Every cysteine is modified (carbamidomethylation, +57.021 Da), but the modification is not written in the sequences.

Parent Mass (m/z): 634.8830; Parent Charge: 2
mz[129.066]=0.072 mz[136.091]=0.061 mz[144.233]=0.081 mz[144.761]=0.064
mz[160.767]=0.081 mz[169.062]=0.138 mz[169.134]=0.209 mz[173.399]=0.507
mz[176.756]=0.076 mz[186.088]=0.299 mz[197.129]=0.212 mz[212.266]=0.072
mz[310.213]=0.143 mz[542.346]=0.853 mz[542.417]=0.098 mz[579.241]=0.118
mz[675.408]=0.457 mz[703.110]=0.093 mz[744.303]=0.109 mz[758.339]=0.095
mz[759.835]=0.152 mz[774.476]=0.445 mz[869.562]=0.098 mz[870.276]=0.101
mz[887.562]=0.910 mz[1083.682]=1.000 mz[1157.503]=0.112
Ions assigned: 169.062 [b(2)-NH3+] | 169.134 [int PV-CO] | 186.088 [b(2)+] | 197.129 [int PV] | 310.213 [int PVL] | 542.346 [y(11)++] | 675.408 [y(7)+] | 774.476 [y(8)+] | 887.562 [y(9)+] | 1083.682 [y(11)+]
Candidate: GQPVLVGTISVAK (prob. 90%)
Modified residues: none; Molecular formula: C57H101N15O17; Error: +1.1 ppm; Explained intensity: 70%; Bonds covered: 4 of 12; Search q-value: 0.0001; Source protein: Protein translocase subunit SecA (secA, A0A0D8FVV7); Location: 430-442; Taxon: Ferrimicrobium acidiphilum; Order not fixed by the main ion series: G1-Q2, P3-V4, G7-K13

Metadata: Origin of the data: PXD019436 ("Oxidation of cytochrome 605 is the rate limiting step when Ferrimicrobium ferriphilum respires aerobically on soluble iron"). Biological source: Ferrimicrobium acidiphilum DSM 19497. Sample details: run type: fraction series; strain: DSM 19497; material: cells; fraction: basic reverse phase fraction 02. Digestion: trypsin. The spectra come from Orbitrap Fusion, and fragmentation was by HCD.